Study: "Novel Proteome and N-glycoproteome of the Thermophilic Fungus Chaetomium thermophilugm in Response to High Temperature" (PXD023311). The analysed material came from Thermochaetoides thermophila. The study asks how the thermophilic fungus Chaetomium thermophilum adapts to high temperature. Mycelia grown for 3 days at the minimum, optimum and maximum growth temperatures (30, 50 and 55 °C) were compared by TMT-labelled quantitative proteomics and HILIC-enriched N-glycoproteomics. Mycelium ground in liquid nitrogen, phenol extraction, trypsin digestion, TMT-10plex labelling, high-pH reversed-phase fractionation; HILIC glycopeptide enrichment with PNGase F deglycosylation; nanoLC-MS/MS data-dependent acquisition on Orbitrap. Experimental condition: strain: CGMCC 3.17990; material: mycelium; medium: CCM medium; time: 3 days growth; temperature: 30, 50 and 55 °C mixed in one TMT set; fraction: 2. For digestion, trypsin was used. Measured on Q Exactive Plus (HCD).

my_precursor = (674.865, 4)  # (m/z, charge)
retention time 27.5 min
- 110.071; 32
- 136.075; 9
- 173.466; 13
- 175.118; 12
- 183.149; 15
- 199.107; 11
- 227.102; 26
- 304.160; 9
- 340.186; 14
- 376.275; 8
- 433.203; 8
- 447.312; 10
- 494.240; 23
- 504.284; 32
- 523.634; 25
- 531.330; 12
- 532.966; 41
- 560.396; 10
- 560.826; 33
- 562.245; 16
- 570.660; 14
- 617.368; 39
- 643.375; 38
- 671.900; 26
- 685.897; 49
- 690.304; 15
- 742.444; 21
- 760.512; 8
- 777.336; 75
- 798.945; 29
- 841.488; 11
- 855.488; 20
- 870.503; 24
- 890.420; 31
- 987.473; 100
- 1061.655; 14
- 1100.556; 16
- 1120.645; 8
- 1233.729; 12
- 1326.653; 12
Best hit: (tmt)-GIWGVQHLLHPELPLSQEEER 99%
Modified residues: a TMT 6/10/11-plex tag on the N-terminus; Explained intensity: 82%; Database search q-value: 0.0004; Source protein: Phytanoyl-CoA dioxygenase family protein (CTHT_0043100, G0SAQ3); Position in protein: 75-95; Order taken from the database: G1-G4, P11-E12
What each peak is: y8 987.47, y6 777.34, b10++ 685.90, b12+++ 532.97, b9++ 617.37, b4 643.38, b8++ 560.83, b7++ 504.28, immonium H 110.07, y7 890.42, b12++ 798.95, internal-PE 227.10, b6 870.50, y8++ 494.24, b5 742.44, b13++ 855.49, y9 1100.56, y4 562.25, y5 690.30, internal-PEL 340.19, b13+++ 570.66, b9 1233.73, y1 175.12, y11 1326.65, internal-PE-CO 199.11, y2 304.16, b8 1120.65, y3 433.20